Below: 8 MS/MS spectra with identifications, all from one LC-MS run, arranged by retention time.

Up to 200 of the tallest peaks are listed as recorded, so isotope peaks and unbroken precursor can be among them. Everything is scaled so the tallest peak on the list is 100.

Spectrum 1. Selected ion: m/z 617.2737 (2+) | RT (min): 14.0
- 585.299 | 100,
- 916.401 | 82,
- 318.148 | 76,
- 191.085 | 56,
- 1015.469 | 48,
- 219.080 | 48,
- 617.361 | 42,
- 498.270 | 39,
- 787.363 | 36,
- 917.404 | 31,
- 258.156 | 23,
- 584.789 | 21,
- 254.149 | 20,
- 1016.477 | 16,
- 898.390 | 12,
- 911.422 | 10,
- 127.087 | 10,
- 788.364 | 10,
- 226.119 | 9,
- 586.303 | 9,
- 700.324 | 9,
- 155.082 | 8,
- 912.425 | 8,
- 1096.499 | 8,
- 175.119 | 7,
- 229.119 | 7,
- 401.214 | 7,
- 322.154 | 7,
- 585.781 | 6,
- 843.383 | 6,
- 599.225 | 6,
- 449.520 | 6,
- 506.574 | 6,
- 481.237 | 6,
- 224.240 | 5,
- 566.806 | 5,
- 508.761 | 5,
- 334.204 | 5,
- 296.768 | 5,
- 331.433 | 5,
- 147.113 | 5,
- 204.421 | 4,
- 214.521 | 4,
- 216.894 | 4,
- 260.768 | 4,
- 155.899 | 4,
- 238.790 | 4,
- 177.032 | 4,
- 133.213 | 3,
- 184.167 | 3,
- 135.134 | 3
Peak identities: y1 +R (175.119), y3 +PE (401.214), y4 +P (498.270), y5 +S (585.299), y6 +D (700.324), y7 +S (787.363), y8 +E (916.401), y9 +V (1015.469), b2 +M[+15.9949]A (219.080), b3 +V (318.148), y4-NH3 (481.237), y8-H2O (898.390), b2-CH4SO (155.082), b3-CH4SO (254.149), a2 (191.085), int VE (229.119), y5 iso1 (586.303), y7 iso1 (788.364), y8 iso1 (917.404), y9 iso1 (1016.477)
Peptide: M[+15.9949]AVESDSPPER, 99%
Protein: Pyrroline-5-carboxylate reductase (proC, A0A2K8UHA2); Position in protein: 216-226

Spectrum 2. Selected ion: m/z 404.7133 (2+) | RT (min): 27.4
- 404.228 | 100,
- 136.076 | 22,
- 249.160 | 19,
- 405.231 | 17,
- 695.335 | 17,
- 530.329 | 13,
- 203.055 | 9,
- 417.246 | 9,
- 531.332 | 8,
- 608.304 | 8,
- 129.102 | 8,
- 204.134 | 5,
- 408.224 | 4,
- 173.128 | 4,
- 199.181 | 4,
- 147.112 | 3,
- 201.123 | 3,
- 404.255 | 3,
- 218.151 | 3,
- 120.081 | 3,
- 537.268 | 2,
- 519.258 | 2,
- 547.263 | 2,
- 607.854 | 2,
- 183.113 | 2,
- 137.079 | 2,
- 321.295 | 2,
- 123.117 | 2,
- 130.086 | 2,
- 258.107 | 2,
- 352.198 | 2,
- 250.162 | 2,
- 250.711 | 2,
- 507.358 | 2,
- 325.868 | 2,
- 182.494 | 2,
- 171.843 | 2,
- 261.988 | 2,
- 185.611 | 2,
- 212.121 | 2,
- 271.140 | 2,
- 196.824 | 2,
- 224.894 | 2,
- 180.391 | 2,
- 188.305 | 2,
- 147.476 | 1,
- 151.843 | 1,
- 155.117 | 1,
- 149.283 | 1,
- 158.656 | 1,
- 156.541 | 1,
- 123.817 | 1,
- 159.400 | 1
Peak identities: y1 +K (147.112), y2 +G (204.134), y4 +GF (408.224), y5 +E (537.268), y6 +A (608.304), y7 +S (695.335), b2 +LS (201.123), y1-H2O (129.102), y1-NH3 (130.086), y5-H2O (519.258), b2-H2O (183.113), a2 (173.128), int AEG (258.107), Imm-F (120.081)
Peptide: LSAEGFGK, 99%
Protein: OmpA-like domain-containing protein (THSYN_00905, A0A2K8U286); Position in protein: 540-547

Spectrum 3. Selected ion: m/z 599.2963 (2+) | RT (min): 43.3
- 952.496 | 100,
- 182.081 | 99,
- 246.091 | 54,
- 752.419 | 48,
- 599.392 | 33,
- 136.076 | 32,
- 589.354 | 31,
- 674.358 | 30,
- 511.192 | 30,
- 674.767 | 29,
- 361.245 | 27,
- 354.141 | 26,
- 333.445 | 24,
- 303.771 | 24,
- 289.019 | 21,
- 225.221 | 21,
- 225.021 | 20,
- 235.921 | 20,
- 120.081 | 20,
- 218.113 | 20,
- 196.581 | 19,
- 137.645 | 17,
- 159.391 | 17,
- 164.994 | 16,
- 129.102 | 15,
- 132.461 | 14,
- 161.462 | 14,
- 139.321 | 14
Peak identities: y3 +LTK (361.245), y5 +VE (589.354), y6 +Y (752.419), y8 +AE (952.496), b2 +MN (246.091), y1-H2O (129.102), Imm-Y (136.076)
Peptide: MNAEYVELTK, 90%
Protein: Crp/Fnr family transcriptional regulator (THSYN_18825, A0A2K8UH51); Position in protein: 143-152

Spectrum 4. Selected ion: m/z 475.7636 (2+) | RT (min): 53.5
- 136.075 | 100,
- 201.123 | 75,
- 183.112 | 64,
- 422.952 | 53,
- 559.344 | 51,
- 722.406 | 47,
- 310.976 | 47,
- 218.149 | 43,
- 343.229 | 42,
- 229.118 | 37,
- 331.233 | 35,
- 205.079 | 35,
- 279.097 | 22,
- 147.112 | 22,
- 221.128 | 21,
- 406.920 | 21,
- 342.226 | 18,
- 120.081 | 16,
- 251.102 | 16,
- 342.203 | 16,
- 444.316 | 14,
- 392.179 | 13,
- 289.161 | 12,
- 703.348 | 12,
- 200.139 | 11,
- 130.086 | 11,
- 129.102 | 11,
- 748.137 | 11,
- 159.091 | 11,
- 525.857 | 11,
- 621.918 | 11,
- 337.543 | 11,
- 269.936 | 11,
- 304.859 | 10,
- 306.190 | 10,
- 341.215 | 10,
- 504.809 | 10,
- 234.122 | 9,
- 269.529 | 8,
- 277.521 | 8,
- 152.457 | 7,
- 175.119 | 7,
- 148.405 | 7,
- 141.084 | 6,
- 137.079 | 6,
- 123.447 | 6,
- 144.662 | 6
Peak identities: y1 +K (147.112), y2 +A (218.149), y3 +L (331.233), y4 +I (444.316), y5 +D (559.344), y6 +Y (722.406), b2 +EV (229.118), b3 +Y (392.179), y1-H2O (129.102), y1-NH3 (130.086), y2-H2O (200.139), a2 (201.123), int YD-CO (251.102), int YD (279.097), int DIL (342.203), Imm-Y (136.075), Imm-Y iso1 (137.079)
Peptide: EVYDILAK, 99%
Protein: Phosphoesterase (THSYN_06485, A0A2K8U4X3); Position in protein: 494-501

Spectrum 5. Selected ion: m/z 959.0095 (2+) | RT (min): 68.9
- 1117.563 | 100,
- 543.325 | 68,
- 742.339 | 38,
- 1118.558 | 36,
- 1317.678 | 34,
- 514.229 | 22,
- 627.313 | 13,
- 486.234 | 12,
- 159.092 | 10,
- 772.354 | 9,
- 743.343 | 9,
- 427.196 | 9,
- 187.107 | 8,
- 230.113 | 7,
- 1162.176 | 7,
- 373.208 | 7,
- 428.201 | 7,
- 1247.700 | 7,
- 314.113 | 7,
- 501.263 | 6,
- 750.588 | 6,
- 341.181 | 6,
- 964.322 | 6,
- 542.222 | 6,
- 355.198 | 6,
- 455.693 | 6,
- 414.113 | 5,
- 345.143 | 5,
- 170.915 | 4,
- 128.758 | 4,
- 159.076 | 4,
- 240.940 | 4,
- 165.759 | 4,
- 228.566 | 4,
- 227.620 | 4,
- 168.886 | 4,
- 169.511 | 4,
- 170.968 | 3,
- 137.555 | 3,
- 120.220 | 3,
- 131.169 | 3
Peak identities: y5 (543.325), y10 (1117.563), y12 +SL (1317.678), b2 +SA (159.076), b4 +LT (373.208), b5 +Q (501.263), b4-H2O (355.198), int VS (187.107), int TQ (230.113), y10 iso1 (1118.558)
Peptide: SALTQVSLPYAQDPAVTR, 90%
Protein: Nucleotide-binding protein (THSYN_32490, A0A2K8UJA9); Position in protein: 357-374

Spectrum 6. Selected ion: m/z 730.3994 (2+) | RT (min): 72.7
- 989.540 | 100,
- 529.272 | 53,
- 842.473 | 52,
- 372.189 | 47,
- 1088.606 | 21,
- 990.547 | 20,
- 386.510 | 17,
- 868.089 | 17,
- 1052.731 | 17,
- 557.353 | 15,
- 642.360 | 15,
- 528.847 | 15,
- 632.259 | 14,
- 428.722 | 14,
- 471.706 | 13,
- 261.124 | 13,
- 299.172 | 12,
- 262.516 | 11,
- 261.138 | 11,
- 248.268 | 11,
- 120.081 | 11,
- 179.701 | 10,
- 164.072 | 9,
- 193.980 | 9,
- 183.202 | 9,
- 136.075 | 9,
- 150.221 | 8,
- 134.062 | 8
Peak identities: y4 (529.272), y5 +L (642.360), y7 +SL (842.473), y8 +F (989.540), y9 +V (1088.606), b4 (372.189), int QAV (299.172), Imm-F (120.081), y8 iso1 (990.547)
Peptide: TAQAVFSLLPQER, 90%
Protein: Uncharacterized protein (THSYN_15405, A0A2K8U9B9); Position in protein: 388-400

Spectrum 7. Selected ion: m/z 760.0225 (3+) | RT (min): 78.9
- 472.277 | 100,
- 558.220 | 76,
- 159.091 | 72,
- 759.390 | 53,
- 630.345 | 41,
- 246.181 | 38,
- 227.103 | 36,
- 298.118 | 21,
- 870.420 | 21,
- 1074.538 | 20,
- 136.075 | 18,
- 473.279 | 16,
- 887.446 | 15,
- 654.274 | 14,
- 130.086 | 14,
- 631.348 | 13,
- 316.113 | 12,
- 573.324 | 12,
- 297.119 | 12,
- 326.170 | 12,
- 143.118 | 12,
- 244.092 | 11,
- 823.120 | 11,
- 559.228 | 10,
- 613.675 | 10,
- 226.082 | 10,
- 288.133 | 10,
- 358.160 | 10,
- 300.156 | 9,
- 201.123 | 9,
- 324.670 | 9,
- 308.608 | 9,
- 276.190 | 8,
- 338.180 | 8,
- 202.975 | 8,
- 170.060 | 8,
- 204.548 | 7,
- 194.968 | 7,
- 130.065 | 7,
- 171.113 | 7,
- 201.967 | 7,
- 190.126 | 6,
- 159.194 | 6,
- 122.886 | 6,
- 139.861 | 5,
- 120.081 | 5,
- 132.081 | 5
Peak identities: y2 +VK (246.181), y4 +PE (472.277), y5 +T (573.324), y6 +G (630.345), y8 +QE (887.446), b2 +EN (244.092), y1-NH3 (130.086), y8-NH3 (870.420), b2-H2O (226.082), b3-H2O (297.119), b6-H2O (654.274), int GI-CO (143.118), int GI (171.113), int PE (227.103), int GIE (300.156), int AED (316.113), int PEV (326.170), int EDI (358.160), Imm-Y (136.075), Imm-W (159.091), y4 iso1 (473.279), y6 iso1 (631.348)
Peptide: ENAEDIYAGIEWQEGTPEVK, 90%
Protein: Isocitrate dehydrogenase [NADP] (THSYN_03915, A0A2K8U3R7); Position in protein: 156-175

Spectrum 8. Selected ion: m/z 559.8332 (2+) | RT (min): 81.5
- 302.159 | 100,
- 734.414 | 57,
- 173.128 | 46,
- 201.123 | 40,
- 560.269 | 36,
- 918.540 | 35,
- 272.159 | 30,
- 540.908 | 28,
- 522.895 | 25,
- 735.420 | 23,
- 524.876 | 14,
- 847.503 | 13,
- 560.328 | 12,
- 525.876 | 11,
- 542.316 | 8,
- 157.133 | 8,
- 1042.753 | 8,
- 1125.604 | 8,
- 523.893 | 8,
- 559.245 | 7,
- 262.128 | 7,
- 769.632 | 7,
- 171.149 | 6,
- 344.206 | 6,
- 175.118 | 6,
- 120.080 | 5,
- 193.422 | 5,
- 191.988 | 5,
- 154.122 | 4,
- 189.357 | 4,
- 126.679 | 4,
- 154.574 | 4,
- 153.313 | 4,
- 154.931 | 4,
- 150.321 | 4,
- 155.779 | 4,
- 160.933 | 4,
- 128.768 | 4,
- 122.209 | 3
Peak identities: y1 +R (175.118), y6 (734.414), y7 +I (847.503), y8 +A (918.540), b2 +SL (201.123), b3 +A (272.159), a2 (173.128), Imm-F (120.080), y6 iso1 (735.420)
Peptide: SLAIGEFIIR, 90%
Protein: Histidine--tRNA ligase (hisS, A0A2K8U300); Position in protein: 169-178

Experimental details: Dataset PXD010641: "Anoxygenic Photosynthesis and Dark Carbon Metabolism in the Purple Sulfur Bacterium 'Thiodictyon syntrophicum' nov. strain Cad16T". Sample: Candidatus Thiodictyon syntrophicum str. Cad16. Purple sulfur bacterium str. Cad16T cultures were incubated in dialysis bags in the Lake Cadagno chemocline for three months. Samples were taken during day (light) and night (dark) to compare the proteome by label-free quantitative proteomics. Experimental condition: strain: Cad16T; genome: GCA_002813775.1; material: cells from in situ dialysis bag culture; medium: autotrophic Pfennig's medium II; setting: Lake Cadagno chemocline, in situ. The digesting enzyme was trypsin. MS/MS on Q Exactive, fragmentation by HCD.